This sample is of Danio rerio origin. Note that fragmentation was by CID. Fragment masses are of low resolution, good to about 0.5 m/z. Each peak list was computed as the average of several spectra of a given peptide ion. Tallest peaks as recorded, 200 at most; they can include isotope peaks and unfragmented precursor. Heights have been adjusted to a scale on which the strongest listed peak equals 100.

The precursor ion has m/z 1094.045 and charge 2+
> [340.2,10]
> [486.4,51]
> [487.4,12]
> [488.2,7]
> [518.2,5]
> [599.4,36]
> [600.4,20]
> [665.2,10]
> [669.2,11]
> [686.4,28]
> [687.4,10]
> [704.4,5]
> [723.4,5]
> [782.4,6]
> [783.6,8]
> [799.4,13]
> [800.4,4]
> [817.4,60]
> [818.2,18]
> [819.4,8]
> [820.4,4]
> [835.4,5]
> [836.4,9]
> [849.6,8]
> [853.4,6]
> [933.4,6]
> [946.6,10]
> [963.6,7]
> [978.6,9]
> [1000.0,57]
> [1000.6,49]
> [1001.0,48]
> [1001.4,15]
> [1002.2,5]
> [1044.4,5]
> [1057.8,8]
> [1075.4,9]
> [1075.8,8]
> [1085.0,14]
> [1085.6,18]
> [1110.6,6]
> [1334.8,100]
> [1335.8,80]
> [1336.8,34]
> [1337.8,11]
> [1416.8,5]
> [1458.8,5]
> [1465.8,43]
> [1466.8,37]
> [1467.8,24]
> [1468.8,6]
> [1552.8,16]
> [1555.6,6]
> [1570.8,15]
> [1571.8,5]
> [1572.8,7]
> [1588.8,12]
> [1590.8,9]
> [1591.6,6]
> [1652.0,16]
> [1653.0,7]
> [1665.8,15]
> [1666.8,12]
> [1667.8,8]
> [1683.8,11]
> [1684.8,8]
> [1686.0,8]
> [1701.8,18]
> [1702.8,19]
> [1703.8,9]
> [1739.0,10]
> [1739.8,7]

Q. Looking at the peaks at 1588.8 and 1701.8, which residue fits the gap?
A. Here the gap is 113.0, a match for leucine or isoleucine (L/I) with its residue mass of 113.1.

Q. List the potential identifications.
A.
- STPYSWMPYQYAILPEIK | confident

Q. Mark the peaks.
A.
486.4	y4
487.4	y4 13C
518.2	b5-H2O
599.4	y5
704.4	b6-H2O
783.6	y7
835.4	b7-H2O
836.4	b7-NH3
853.4	b7
933.4	b8-NH3
946.6	y8
1000.0	y16++
1085.0	precursor-H2O++
1334.8	y11
1335.8	y11 13C
1465.8	y12
1466.8	y12 13C
1570.8	b13-H2O
1588.8	b13
1652.0	y13
1653.0	y13 13C
1683.8	b14-H2O
1701.8	b14
1702.8	b14 13C
1739.0	y14
1739.8	y14 13C

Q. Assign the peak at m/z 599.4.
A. That's y5 at m/z 599.4, in other words the last 5 residues (LPEIK), charge 1+.

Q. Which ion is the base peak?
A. m/z 1334.8 is due to y11, that is, the last 11 residues (PYQYAILPEIK), charge 1+.